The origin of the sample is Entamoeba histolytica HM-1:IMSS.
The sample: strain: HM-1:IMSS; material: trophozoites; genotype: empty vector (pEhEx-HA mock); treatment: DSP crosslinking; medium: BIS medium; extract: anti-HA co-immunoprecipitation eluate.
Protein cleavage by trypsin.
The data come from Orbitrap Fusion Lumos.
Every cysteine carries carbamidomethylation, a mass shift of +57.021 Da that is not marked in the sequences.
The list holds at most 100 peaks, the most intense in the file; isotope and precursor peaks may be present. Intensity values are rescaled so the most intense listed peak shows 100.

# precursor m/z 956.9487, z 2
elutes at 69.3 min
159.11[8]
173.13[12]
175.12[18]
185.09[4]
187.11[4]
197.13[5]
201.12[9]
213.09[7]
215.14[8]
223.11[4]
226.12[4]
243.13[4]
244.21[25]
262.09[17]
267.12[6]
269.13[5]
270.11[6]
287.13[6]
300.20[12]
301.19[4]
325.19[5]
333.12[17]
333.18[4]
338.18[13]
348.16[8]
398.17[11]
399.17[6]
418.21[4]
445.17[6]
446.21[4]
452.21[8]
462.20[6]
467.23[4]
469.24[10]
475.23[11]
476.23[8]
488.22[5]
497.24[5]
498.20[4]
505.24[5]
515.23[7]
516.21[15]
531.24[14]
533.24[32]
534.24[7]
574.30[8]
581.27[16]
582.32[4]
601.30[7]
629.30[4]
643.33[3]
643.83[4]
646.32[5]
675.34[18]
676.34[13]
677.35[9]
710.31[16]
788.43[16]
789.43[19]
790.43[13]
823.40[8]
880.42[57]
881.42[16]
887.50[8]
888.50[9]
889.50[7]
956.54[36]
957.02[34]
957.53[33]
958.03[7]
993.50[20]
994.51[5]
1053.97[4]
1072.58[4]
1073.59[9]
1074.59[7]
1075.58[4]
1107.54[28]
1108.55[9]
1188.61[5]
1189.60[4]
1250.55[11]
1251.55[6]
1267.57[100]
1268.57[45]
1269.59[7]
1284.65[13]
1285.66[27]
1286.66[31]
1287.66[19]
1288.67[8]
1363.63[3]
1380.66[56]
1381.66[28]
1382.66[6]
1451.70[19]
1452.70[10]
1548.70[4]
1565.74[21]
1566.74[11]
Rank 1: SLM(+15.99)NAICNLGLENEYR
Assignment confidence: 99%
PTMs: oxidation on M3
Elemental formula: C79H129N23O28S2
Calculated mass: 1911.8819 Da
Precursor error: +0.5 ppm
Share of listed intensity explained: 55%
Bond coverage: 14 of 15
Neutral mass: 1911.883 Da
Residues whose order the peaks leave open: S1-L2
Annotated peaks: 175.12: y(1) +R, 338.18: y(2) +Y, 467.23: y(3) +E, 581.27: y(4) +N, 710.31: y(5) +E, 823.40: y(6) +L, 880.42: y(7) +G, 993.50: y(8) +L, 1107.54: y(9) +N, 1267.57: y(10) +C, 1380.66: y(11) +I, 1451.70: y(12) +A, 1565.74: y(13) +N, 201.12: b(2) +SL, 348.16: b(3) +M(+15.99), 462.20: b(4) +N, 533.24: b(5) +A, 646.32: b(6) +I, 1250.55: y(10)-NH3, 1363.63: y(11)-NH3, 1548.70: y(13)-NH3, 445.17: b(4)-NH3, 469.24: b(5)-CH4SO, 515.23: b(5)-H2O, 516.21: b(5)-NH3, 582.32: b(6)-CH4SO, 629.30: b(6)-NH3, 173.13: a(2), 505.24: a(5), 215.14: internal LE-CO, 243.13: internal LE, 262.09: internal M(+15.99)N, 333.12: internal M(+15.99)NA, 446.21: internal LM(+15.99)NA, 534.24: b(5) iso1, 881.42: y(7) iso1, 994.51: y(8) iso1, 1108.55: y(9) iso1, 1251.55: y(10)-NH3 iso1, 1268.57: y(10) iso1, 1381.66: y(11) iso1, 1382.66: y(11) iso2, 1452.70: y(12) iso1, 1566.74: y(13) iso1